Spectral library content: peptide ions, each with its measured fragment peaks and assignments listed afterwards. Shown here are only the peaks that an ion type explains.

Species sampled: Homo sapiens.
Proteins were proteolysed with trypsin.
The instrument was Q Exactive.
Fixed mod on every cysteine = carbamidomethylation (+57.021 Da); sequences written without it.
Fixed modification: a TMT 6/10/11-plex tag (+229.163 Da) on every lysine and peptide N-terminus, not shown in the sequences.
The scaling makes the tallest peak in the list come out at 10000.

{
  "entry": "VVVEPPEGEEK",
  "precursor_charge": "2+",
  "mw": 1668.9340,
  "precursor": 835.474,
  "mz": [1014.531, 230.170, 428.307, 527.375, 329.239, 656.419, 301.243, 917.482, 376.276, 628.422, 1242.656, 691.380, 499.381],
  "abundance": [10000, 9399, 6626, 4353, 4241, 4033, 3015, 2676, 2191, 1562, 1526, 1379, 1097],
  "assignment": ["y7", "tag ion", "b2", "b3", "b1", "b4", "a1", "y6", "y1", "a4", "y9", "y4", "a3"]
}
Estimated confidence: 99%